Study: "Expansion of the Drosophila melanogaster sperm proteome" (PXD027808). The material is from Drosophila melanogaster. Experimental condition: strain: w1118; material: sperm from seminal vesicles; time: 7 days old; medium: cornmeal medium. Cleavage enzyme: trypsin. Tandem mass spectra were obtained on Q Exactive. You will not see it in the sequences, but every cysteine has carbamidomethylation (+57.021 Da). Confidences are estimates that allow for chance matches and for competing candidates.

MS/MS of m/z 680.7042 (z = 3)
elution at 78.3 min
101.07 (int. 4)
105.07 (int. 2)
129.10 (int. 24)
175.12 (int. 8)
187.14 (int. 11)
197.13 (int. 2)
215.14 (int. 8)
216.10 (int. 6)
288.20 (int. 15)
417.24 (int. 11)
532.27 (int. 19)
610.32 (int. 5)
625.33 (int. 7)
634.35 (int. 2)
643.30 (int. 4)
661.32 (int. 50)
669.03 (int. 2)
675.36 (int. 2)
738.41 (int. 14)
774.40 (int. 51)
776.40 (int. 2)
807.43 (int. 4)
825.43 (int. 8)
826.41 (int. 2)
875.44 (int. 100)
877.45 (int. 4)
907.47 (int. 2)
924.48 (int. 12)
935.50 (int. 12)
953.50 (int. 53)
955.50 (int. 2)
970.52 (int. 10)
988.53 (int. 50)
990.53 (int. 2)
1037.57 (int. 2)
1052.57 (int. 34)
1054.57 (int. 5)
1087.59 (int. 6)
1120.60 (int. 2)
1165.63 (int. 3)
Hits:
* KPPNSTISQVLTIEDELR | 99%
Modifications: none | Theoretical neutral mass: 2039.0899 Da | Error: +0.4 ppm | Bond coverage: 11 of 17 | Protein match: MIP05510p (CG12973, Q9VP43) | Protein's organism: Drosophila melanogaster
Fragment assignments:
mz,ion
101.07,imm(Q)
105.07,b2-NH3^2+
175.12,y1
187.14,int. TI-CO
197.13,int. TI-H2O
215.14,int. TI
216.10,int. SQ
288.20,y2
417.24,y3
532.27,y4
610.32,int. PPNSTI
625.33,b6
643.30,y5-H2O
661.32,y5
738.41,b7
774.40,y6
807.43,b8-H2O
875.44,y7
935.50,b9-H2O
953.50,b9
970.52,y8-H2O
988.53,y8
1052.57,b10
1087.59,y9